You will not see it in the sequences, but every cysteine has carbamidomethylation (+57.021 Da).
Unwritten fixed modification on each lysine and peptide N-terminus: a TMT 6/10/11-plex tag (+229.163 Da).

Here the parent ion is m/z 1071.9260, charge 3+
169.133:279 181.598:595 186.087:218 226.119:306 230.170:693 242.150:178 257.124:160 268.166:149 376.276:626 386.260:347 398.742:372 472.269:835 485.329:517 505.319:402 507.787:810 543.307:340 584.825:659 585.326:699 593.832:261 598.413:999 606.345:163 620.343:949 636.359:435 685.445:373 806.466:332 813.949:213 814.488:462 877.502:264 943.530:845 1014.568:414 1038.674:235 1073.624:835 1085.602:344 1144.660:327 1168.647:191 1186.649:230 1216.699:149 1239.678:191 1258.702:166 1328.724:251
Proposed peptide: GVVISEEAATAAIQGAVAMAAPVAGLMEK [high, 99%]
PTMs: only the fixed ones
Calculated monoisotopic mass: 3212.7555 Da
Share of listed intensity explained: 59%
Protein: (E3-independent) E2 ubiquitin-conjugating enzyme (Ube2o, A0A8I6A0W6)
Residues: 773-801
Protein's organism: Rattus norvegicus
Order not shown by the fragments: G1-V2, I13-A20, P22-V23, G25-L26
Peak annotations: 186.087 -> int QG; 230.170 -> whole tag; 242.150 -> int IQ; 257.124 -> int QGA; 268.166 -> int APV; 376.276 -> y(1); 386.260 -> b(2); 485.329 -> b(3); 505.319 -> y(2); 598.413 -> b(4); 636.359 -> y(3); 685.445 -> b(5); 806.466 -> y(5); 813.949 -> y(15)-H2O^2; 814.488 -> b(6); 877.502 -> y(6); 943.530 -> b(7); 1014.568 -> b(8); 1073.624 -> y(8); 1085.602 -> b(9); 1144.660 -> y(9); 1168.647 -> b(10)-H2O; 1186.649 -> b(10); 1239.678 -> b(11)-H2O; 1328.724 -> b(12)

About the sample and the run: The biological material was derived from Rattus norvegicus. Whole brain lysed in urea, Lys-C and trypsin digestion, 11-plex or 16-plex TMT labelling, offline basic reversed-phase fractionation, acidic LC-MS/MS on Orbitrap Fusion. The protease used was trypsin. Instrument: Orbitrap Fusion; fragmentation: HCD.